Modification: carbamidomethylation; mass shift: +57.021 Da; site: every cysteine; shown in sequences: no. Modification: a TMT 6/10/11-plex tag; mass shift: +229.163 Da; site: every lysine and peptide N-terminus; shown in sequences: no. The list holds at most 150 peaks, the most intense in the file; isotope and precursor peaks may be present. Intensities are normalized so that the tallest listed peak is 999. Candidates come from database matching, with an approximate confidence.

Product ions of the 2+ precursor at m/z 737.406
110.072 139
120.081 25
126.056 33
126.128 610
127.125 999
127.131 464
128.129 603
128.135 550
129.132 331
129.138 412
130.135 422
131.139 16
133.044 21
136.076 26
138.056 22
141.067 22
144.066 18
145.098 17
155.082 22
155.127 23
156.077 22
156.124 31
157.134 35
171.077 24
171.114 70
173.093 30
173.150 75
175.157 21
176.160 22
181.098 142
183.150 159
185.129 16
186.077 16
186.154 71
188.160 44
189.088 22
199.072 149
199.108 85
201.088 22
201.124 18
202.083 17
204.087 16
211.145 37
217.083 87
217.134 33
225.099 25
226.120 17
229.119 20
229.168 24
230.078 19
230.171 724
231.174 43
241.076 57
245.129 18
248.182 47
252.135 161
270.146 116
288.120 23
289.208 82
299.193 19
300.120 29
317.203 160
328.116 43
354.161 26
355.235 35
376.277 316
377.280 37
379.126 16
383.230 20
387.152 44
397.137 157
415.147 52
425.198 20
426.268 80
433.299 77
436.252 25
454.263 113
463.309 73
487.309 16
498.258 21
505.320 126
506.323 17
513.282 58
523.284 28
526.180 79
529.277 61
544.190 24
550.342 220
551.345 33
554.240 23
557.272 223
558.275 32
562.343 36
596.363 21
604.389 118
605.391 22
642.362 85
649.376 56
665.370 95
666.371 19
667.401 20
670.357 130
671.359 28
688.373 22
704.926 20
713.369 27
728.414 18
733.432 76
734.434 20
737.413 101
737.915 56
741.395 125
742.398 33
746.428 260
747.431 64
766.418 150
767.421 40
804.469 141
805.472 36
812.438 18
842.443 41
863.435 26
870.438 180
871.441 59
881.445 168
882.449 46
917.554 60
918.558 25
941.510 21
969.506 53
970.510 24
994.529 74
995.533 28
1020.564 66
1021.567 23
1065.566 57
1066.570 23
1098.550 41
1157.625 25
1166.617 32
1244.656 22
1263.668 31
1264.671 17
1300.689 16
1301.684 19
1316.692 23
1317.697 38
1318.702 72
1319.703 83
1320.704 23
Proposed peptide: SHSEAEQ[Deamidated]VK
Assignment confidence: probable
Competing matches: SHSEAEVQ[Deamidated]K, outside chance
The order of two neighbouring residues is in doubt.
Elemental formula: C57[13C]8H106N14[15N]2O22
Calculated monoisotopic mass: 1472.7877 Da
Bonds covered: 6 of 8
Neutral mass: 1472.797 Da
Peak identities for the leading candidate:
y(1) 376.277
y(3) 604.389
y(4) 733.432
y(5) 804.469
y(7) 1020.564
y(8) 1157.625
b(1) 317.203
b(2) 454.263
b(4) 670.357
b(5) 741.395
b(6) 870.438
b(8) 1098.550
b(2)-18 436.252
b(3)-18 523.284
a(1) 289.208
a(2) 426.268
a(3) 513.282
a(6) 842.443
p-18^2 728.414
p^2 737.413
int SEA 288.120
imm H 110.072
tag ion 230.171
reporter 126.128
reporter 127.125
reporter 127.131
reporter 128.129
reporter 128.135
reporter 129.132
reporter 129.138
reporter 130.135
reporter 131.139
tag ion+i 231.174
y(1)+i 377.280
y(3)+i 605.391
b(4)+i 671.359
y(4)+i 734.434
p^2+i 737.915
b(5)+i 742.398
y(5)+i 805.472
b(6)+i 871.441
y(7)+i 1021.567

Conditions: The biological material was derived from Mus musculus. Recorded for this sample: strain: C57BL/6J; material: pancreatic islets.